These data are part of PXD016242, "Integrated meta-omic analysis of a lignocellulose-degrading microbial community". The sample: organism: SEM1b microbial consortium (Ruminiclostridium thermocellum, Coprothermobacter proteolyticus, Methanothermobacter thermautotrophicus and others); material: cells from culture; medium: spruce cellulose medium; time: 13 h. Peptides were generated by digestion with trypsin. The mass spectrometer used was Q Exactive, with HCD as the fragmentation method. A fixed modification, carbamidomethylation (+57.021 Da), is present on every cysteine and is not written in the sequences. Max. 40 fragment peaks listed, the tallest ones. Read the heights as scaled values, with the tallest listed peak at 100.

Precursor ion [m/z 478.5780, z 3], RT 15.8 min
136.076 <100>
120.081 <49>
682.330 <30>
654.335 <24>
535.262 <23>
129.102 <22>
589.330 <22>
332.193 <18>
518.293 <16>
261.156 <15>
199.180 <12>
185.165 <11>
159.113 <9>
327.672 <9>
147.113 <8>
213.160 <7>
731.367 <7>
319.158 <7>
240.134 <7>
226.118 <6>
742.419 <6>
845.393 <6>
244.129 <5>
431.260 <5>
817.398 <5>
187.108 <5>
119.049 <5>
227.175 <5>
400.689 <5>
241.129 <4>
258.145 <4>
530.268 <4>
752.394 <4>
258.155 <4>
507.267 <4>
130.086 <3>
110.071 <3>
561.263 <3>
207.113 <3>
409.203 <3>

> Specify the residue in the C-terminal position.
K = lysine.

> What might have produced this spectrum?
TRYNFYASVANK (99%)

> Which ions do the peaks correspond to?
- 120.081: imm(F)
- 129.102: y1-H2O
- 130.086: y1-NH3
- 136.076: imm(Y)
- 147.113: y1
- 159.113: int SV-CO
- 187.108: int SV
- 240.134: int ASV-H2O
- 241.129: b2-NH3
- 244.129: y2-NH3
- 258.145: int ASV
- 258.155: b2
- 261.156: y2
- 332.193: y3
- 431.260: y4
- 507.267: a4
- 518.293: y5
- 535.262: b4
- 589.330: y6
- 654.335: a5
- 682.330: b5
- 752.394: y7
- 817.398: a6
- 845.393: b6

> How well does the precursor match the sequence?
The calculated m/z is 478.5772, so the error is +1.6 ppm.